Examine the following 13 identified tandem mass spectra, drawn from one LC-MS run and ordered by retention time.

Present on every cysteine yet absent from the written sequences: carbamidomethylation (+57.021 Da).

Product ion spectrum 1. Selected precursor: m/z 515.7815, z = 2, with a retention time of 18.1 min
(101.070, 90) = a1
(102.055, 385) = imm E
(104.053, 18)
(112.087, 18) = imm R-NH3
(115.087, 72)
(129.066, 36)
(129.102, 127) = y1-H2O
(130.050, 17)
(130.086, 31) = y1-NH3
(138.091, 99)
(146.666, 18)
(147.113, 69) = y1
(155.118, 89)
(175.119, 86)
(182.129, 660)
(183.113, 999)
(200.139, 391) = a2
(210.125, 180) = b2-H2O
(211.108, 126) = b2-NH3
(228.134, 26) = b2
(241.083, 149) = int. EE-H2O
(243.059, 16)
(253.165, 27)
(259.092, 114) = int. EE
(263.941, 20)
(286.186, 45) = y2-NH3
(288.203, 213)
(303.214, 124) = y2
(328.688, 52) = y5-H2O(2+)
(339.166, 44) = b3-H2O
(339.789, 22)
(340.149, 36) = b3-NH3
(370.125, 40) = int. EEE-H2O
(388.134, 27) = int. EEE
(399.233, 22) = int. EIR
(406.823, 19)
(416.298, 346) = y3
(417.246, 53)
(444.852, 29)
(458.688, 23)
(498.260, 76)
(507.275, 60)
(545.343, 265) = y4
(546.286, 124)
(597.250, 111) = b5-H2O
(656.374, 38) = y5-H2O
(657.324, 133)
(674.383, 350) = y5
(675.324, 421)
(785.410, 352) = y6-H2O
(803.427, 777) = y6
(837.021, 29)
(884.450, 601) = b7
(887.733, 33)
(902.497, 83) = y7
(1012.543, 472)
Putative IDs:
#1 QVEEEIRK (firm)

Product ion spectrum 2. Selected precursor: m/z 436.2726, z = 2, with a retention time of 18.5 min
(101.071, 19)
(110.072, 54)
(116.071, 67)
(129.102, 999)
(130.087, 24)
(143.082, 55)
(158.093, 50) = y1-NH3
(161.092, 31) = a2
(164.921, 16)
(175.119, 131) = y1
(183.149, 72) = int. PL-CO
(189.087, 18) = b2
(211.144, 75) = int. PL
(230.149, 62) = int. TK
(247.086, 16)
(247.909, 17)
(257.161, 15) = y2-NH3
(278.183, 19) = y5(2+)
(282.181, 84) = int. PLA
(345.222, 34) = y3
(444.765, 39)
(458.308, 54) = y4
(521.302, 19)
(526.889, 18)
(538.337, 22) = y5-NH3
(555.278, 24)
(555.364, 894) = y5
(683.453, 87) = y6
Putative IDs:
#1 STKPLAVR (firm)

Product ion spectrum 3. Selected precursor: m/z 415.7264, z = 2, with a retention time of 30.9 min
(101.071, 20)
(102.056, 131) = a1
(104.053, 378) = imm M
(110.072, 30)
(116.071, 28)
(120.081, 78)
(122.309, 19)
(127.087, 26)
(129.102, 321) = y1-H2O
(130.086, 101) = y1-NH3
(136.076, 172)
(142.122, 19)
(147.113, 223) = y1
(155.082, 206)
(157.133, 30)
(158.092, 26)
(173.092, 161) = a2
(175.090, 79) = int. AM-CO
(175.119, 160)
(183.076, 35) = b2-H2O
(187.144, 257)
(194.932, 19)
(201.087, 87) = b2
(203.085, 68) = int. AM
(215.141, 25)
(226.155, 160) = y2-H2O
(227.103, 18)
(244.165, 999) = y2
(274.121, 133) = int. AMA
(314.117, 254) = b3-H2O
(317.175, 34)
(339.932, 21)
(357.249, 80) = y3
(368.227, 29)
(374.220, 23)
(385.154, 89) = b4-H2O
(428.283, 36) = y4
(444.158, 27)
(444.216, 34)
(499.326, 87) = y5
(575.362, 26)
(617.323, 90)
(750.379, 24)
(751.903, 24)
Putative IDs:
#1 EAMAAIPK (firm)

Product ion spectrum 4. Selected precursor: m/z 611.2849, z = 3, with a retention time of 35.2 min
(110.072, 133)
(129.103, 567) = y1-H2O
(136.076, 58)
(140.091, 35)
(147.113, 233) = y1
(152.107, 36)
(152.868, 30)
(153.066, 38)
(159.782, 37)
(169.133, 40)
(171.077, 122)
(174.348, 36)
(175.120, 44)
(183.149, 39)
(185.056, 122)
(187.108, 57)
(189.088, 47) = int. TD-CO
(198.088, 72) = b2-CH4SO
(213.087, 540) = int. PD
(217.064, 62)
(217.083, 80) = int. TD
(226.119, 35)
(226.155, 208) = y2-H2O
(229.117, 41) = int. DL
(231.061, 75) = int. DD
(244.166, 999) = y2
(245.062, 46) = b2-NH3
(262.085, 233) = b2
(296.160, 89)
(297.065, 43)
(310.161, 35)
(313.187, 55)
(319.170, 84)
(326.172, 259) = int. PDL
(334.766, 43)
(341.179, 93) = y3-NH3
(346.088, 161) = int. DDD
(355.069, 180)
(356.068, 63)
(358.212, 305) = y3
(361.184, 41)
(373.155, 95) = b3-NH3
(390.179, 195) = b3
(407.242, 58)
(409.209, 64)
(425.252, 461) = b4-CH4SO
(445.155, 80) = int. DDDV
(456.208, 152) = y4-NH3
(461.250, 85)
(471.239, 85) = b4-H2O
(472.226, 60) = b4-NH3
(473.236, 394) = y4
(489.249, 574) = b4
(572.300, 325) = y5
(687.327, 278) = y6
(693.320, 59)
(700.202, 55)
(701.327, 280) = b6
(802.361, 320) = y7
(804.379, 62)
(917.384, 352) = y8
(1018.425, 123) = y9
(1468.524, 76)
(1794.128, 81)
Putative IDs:
#1 M[+15.9949]NKVPDLTDDDVDNPK (firm)

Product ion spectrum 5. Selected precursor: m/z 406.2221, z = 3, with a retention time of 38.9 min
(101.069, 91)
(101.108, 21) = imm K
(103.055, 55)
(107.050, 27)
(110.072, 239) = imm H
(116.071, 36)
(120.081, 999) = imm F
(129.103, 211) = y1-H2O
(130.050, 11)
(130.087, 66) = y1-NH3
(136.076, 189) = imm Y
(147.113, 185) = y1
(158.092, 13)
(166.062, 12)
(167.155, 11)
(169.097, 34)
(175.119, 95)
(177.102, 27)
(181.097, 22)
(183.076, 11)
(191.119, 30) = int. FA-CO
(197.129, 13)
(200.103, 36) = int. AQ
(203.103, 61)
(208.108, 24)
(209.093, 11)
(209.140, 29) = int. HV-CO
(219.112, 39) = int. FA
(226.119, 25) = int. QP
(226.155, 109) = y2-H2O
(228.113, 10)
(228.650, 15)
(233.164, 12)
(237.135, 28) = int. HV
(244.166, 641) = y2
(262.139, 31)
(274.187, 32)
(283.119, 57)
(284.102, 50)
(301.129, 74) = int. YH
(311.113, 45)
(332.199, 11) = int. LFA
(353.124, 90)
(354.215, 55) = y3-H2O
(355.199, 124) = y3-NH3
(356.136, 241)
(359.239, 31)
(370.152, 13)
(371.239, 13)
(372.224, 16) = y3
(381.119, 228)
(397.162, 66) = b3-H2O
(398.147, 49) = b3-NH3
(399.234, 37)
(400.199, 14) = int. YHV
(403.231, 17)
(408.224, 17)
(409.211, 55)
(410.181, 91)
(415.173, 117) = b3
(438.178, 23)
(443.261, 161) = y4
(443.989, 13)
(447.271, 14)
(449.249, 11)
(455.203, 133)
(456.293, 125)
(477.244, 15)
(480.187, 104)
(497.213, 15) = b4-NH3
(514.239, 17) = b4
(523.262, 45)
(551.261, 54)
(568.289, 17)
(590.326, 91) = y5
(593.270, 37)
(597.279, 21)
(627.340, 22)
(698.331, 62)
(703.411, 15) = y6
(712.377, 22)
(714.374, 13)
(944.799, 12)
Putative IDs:
#1 NYHVLFAQPK (firm)

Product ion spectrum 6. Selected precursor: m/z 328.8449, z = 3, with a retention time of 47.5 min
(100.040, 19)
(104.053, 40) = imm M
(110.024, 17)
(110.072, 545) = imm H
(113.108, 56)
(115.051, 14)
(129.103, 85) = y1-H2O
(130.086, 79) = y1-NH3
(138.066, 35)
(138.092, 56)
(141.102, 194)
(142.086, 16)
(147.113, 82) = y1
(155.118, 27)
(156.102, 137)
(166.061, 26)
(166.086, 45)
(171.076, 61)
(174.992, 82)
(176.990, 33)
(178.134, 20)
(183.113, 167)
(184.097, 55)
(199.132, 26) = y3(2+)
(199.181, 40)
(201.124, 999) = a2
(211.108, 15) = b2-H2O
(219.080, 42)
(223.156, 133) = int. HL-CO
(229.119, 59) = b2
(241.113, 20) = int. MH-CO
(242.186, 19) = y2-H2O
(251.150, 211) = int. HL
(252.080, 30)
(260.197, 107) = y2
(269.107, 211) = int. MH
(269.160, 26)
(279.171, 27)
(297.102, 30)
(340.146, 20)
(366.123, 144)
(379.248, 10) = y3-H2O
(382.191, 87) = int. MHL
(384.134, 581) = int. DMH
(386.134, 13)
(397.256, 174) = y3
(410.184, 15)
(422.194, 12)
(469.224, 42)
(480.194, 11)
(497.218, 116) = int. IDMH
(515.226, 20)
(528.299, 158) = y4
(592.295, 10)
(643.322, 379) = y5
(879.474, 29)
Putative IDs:
#1 DLIDMHLK (firm)

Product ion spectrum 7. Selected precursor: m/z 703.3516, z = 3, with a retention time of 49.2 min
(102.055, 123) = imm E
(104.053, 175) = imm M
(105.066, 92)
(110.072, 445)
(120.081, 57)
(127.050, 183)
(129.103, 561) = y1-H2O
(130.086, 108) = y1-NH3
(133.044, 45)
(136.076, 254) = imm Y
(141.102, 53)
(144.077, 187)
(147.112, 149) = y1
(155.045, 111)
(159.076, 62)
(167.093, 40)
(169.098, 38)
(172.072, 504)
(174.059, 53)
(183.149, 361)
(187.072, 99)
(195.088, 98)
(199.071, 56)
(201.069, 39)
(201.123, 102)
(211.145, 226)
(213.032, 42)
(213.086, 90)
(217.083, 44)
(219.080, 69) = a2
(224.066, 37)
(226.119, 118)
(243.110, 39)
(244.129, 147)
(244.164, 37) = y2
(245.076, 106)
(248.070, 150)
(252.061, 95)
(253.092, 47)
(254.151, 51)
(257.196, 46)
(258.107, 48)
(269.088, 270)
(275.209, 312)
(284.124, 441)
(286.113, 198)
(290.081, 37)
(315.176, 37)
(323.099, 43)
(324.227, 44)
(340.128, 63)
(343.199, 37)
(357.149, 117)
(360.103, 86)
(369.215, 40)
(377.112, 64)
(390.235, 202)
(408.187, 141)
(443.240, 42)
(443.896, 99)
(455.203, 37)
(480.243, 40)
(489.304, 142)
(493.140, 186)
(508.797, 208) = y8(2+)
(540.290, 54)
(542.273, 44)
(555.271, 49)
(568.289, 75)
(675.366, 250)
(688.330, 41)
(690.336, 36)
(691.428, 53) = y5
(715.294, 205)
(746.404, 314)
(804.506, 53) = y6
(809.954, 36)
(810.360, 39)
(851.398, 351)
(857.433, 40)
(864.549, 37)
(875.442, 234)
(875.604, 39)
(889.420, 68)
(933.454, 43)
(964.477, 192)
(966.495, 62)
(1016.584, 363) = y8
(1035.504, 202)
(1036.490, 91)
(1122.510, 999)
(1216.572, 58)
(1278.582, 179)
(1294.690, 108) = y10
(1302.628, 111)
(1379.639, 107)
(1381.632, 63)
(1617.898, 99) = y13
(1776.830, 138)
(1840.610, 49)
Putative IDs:
#1 MDEDPILYDPDIYKRPK (good)
Probable co-eluting peptide: NGNALYGHPLPADITGVSCEAGEVDKK, charge 4, m/z 703.85; its peaks: 172.072 -> b2; 275.209 -> y2; 286.113 -> b3; 357.149 -> b4; 390.235 -> y3; 489.304 -> y4; 675.366 -> y6; 746.404 -> y7; 875.442 -> y8; 1122.510 -> y10; 1379.639 -> y13

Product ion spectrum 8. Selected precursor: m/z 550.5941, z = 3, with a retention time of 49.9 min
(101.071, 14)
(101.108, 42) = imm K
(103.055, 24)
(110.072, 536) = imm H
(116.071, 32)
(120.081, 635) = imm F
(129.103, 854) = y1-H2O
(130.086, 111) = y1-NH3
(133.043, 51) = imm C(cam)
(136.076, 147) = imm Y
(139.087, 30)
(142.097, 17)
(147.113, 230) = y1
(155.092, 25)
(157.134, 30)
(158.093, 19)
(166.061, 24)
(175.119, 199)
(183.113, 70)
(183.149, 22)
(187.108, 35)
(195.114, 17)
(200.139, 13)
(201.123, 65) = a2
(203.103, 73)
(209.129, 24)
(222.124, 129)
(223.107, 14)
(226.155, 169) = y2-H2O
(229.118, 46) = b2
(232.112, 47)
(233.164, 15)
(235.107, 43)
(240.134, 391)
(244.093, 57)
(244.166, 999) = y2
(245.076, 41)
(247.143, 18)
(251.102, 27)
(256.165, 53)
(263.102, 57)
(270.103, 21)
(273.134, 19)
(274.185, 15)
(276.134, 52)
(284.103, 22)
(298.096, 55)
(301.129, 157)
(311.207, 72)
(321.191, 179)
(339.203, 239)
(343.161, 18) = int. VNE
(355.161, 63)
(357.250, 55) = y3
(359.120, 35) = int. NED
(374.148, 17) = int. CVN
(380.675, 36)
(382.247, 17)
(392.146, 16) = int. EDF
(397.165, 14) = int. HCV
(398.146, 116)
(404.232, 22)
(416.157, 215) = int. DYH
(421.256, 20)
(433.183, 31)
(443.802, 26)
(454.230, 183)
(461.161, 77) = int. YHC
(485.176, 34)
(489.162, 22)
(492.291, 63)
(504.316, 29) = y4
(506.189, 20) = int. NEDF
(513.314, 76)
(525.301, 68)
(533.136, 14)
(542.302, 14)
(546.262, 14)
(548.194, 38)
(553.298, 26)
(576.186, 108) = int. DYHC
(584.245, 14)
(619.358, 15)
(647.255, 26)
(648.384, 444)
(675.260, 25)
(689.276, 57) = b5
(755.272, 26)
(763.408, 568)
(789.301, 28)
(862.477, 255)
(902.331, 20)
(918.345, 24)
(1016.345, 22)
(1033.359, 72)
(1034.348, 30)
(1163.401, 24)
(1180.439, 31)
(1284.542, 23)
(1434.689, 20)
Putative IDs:
#1 IDYHCVNEDFLPK (firm)

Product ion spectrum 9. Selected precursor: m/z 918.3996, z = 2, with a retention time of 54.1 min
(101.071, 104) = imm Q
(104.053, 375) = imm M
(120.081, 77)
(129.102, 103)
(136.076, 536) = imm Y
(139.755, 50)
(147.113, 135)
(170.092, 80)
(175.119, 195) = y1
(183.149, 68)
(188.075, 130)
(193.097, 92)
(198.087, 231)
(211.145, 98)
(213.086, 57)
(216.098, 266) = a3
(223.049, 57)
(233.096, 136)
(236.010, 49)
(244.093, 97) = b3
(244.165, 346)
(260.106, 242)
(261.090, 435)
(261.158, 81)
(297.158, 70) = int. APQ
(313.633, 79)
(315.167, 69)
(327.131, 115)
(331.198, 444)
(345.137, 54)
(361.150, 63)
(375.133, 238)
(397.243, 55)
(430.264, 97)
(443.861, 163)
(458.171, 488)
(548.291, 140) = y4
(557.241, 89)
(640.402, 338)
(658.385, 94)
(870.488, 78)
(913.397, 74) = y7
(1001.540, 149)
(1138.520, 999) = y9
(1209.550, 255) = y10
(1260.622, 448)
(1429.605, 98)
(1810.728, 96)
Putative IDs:
#1 EGGYGYAPQSYDEMLR (good)
Probable co-eluting peptide: MENTVMQMETPIVSPK, charge 2, m/z 917.94; its peaks: 147.113 -> y1; 244.165 -> y2; 261.090 -> b2; 331.198 -> y3; 375.133 -> b3; 430.264 -> y4; 640.402 -> y6; 870.488 -> y8; 1001.540 -> y9

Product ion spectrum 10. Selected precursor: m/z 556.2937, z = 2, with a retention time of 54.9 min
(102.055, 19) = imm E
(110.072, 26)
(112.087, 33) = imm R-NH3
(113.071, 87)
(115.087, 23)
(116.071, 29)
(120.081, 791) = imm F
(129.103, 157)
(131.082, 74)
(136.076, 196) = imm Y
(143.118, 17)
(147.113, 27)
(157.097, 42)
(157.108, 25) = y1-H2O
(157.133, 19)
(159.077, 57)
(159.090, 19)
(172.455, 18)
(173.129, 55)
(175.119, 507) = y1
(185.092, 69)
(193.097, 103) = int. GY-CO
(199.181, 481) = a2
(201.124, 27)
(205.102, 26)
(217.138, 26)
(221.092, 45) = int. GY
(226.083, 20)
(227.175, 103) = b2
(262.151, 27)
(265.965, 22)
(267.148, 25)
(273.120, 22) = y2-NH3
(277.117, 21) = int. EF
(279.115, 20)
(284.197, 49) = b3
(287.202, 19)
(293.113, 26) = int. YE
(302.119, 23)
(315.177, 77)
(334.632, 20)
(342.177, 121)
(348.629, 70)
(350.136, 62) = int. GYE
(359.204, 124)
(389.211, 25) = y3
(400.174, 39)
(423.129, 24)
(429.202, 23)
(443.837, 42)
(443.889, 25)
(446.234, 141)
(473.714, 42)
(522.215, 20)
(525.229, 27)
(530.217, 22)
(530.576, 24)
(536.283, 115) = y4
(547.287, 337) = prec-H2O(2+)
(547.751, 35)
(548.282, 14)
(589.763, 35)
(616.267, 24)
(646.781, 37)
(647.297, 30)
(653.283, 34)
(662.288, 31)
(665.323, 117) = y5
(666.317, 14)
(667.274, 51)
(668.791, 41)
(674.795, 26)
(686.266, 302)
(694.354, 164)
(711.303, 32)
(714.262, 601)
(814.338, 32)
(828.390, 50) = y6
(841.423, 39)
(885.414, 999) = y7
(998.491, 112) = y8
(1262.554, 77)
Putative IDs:
#1 LLGYEFVDR (firm)

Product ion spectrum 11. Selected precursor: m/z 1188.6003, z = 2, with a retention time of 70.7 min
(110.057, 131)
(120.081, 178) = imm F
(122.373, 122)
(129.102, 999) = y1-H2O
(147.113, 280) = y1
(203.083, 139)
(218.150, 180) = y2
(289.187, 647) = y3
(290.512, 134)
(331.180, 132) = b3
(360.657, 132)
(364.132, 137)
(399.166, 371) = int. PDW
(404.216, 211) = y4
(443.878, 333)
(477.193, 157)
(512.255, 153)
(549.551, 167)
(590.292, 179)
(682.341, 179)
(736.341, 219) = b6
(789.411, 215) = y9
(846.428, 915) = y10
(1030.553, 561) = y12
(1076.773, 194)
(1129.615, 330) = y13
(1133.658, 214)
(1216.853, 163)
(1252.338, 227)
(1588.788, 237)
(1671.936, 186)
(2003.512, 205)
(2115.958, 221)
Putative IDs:
#1 KMAEFEPDWIVAIGGGSALDAAK (good)

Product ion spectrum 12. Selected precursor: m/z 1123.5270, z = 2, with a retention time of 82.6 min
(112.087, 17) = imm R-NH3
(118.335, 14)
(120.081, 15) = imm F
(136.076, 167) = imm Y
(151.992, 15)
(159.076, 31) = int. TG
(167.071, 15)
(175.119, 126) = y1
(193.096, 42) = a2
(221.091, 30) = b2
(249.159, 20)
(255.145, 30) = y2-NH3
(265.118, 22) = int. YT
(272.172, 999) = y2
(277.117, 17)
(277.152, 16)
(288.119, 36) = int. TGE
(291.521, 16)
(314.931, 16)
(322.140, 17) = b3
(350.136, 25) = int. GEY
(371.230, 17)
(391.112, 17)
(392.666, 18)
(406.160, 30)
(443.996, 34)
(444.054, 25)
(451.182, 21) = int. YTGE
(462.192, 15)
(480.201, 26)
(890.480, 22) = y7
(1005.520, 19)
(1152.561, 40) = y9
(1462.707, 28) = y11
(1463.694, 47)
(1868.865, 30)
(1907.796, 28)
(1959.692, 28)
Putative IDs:
#1 GYTGEYIYFFDVLYQDPR (good)

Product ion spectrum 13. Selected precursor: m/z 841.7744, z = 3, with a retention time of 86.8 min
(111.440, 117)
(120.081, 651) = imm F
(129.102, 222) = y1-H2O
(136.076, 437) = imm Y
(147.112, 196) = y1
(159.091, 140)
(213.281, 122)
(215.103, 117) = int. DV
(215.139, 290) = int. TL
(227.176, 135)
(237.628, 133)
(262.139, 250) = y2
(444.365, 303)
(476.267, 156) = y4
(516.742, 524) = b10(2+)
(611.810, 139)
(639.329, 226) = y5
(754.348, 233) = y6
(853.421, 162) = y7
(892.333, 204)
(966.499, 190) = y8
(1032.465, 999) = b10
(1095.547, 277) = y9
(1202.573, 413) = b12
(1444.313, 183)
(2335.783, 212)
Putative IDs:
#1 LGFREGDAADVAILELVDYTLDK (good)

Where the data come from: Digested with trypsin. Which instrument? Q Exactive.